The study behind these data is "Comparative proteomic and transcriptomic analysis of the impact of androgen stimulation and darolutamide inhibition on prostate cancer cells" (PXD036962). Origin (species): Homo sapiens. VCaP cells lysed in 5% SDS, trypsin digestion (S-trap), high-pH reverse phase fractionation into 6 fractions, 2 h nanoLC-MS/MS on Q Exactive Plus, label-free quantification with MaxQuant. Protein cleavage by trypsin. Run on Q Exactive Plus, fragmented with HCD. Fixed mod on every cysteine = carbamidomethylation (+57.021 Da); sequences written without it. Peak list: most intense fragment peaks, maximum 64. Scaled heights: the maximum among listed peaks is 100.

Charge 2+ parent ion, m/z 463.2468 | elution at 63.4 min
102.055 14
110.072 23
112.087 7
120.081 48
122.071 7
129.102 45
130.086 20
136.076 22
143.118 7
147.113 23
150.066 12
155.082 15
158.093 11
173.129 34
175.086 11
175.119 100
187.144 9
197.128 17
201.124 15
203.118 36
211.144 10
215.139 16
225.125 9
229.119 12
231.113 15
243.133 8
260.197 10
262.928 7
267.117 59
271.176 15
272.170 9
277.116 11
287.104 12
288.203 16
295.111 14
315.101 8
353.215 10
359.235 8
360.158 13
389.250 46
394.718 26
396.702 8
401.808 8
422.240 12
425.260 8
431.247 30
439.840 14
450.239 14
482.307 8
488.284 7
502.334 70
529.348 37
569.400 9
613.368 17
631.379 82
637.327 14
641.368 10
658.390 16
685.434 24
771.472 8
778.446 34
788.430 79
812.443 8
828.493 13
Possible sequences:
#1 M(ox)FELTLR (99%)
Mods: oxidation on M1
Formula: C41H68N10O12S
Theoretical neutral mass: 924.4739 Da
Mass error: +5.6 ppm
Protein match: RAB11-binding protein RELCH (RELCH, Q9P260)
Taxon: Homo sapiens
Neutral mass: 924.479 Da
Order not fixed by the main ion series: none
Peak identities: y1 = 175.12; y5 = 631.38; y4 = 502.33; a2 = 267.12; imm(F) = 120.08; y3 = 389.25; y6 = 778.45; parent-CH4SO^2 = 431.25; y5-H2O = 613.37; y2 = 288.20; b2-CH4SO = 231.11; y2-NH3 = 271.18; b2 = 295.11; imm(E) = 102.06; b3-CH4SO = 360.16; y1-NH3 = 158.09; imm(R-NH3) = 112.09